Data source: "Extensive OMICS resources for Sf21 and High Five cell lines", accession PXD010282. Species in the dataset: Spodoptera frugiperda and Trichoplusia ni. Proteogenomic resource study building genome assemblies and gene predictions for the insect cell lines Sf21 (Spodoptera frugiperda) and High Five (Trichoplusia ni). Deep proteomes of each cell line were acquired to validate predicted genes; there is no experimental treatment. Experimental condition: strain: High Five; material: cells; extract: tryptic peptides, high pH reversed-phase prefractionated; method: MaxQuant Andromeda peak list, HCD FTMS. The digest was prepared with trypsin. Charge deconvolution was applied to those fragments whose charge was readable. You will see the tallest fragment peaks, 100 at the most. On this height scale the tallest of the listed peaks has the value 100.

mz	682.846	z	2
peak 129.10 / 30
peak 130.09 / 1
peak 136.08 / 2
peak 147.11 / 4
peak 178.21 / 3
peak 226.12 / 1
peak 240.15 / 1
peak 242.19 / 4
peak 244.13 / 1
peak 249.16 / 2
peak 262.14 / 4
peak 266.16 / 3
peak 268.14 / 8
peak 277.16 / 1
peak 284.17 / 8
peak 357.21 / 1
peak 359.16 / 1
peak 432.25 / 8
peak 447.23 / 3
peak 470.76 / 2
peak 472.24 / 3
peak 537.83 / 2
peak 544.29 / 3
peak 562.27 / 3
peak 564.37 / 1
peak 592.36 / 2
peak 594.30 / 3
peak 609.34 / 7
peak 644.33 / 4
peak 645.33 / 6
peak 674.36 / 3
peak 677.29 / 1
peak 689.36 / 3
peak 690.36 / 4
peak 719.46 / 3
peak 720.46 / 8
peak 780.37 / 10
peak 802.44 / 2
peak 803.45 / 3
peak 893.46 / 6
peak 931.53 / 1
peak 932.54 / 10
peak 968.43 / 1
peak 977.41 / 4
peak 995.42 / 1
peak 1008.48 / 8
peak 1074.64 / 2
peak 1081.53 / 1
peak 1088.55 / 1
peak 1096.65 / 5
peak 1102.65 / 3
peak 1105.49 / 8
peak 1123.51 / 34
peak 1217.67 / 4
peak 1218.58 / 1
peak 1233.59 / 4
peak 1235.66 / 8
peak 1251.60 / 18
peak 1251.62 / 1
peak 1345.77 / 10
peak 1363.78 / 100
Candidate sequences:
  IKDDLGEFYHK [firm]
Modified residues: none
Elemental formula: C63H93N15O19
Theoretical neutral mass: 1363.6772 Da
Explained intensity: 39%
Bonds covered: 9 of 10
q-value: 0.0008
Order not fixed by the main ion series: G6-E7
Labelled peaks: y1-H2O at 129.10, y1-NH3 at 130.09, imm(Y) at 136.08, y1 at 147.11, b2 at 242.19, y2-H2O at 266.16, y2 at 284.17, b3 at 357.21, int KDD at 359.16, y3 at 447.23, b4 at 472.24, y4 at 594.30, y6 at 780.37, y7 at 893.46, y8 at 1008.48, b9 at 1081.53, y9-H2O at 1105.49, y9 at 1123.51, b10 at 1218.58, y10-H2O at 1233.59, y10 at 1251.60